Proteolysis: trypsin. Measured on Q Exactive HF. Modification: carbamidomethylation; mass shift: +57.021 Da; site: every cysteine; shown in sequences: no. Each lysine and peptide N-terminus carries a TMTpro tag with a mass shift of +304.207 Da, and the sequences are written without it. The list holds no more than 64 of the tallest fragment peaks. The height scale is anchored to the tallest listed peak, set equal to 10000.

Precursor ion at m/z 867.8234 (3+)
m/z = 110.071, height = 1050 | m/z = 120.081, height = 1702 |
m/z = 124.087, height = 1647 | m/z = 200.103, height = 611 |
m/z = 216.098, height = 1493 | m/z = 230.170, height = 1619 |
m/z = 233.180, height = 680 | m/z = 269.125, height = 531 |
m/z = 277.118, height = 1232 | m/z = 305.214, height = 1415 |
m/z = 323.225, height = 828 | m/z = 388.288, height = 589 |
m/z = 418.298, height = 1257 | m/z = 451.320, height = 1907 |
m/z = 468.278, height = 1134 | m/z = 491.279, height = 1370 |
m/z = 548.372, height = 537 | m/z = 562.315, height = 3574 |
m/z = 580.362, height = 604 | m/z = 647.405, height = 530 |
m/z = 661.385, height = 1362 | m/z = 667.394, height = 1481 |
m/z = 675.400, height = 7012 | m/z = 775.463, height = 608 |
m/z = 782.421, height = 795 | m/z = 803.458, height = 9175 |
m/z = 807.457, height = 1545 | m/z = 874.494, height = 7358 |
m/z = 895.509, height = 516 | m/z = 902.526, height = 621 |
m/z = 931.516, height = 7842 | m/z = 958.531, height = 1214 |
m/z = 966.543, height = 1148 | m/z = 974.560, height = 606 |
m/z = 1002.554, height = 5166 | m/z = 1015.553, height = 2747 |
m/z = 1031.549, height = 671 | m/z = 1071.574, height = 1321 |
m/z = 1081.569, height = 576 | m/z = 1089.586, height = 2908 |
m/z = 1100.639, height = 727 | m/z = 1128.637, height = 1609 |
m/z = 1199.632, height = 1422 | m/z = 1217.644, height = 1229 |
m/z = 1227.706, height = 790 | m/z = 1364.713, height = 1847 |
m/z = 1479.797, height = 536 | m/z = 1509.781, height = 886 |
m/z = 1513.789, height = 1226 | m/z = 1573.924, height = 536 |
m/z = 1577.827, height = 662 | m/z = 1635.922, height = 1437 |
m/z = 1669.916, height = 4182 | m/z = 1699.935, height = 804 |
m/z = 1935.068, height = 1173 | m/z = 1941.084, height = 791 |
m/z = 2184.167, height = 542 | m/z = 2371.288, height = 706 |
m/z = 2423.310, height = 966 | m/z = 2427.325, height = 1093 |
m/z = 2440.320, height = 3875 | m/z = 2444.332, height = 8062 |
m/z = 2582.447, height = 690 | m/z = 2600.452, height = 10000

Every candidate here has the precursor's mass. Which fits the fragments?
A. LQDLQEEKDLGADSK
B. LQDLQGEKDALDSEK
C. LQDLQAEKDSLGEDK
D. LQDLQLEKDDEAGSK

Selected: B, LQDLQGEKDALDSEK. The counts of b and y ions that match are 8 for A, 15 for B, 7 for C and 7 for D.

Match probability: 0.99
Peaks accounted for:
whole tag 305.214
b1+ 418.298
y1+ 451.320
y2+ 580.362
b3+ 661.385
y3+ 667.394
y4+ 782.421
y5+ 895.509
b5+ 902.526
y6+ 966.543
b13-H2O++ 1002.554
y7+ 1081.569
b9+ 1635.922
y10+ 1699.935
b12+ 1935.068
y12+ 1941.084
y14+ 2184.167